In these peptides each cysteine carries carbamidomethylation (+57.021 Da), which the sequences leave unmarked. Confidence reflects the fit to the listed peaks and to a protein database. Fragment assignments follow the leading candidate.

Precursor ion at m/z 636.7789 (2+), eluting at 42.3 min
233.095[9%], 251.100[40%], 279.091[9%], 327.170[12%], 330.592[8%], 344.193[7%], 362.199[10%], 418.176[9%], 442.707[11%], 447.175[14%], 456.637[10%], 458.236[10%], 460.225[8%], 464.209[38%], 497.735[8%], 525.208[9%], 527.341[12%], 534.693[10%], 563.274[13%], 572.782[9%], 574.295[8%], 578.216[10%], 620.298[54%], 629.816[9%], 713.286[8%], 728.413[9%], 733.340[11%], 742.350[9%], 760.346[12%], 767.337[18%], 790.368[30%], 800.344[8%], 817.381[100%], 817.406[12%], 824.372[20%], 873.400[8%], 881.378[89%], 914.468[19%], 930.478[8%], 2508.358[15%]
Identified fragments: y_4 (464.209), y_5 +V (563.274), y_6 +G (620.298), y_7 +M(ox) (767.337), y_9 +GG (881.378), y_10^2 +I (497.735), y_9-CH4SO (817.381), a_2 (251.100)
First choice: DYIGGM(ox)GVSSDR (99%)
Modified residues: oxidation on M6
Elemental formula: C51H81N15O21S
Theoretical neutral mass: 1271.5452 Da
Share of listed intensity explained: 51%
Source protein: Glycerol-3-phosphate dehydrogenase, mitochondrial (gut2, O14400)
Species: Schizosaccharomyces pombe
Observed mass: 1271.543 Da
Residues the ladder does not order: D1-Y2, S9-R12

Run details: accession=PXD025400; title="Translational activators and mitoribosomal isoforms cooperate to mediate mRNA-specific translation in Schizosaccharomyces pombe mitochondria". The sample was sourced from Schizosaccharomyces pombe 927. Sample conditions: material: mitochondria; extract: anti-cMyc immunoprecipitate. Cleavage enzyme: trypsin. The experiment used timsTOF Pro as its mass spectrometer.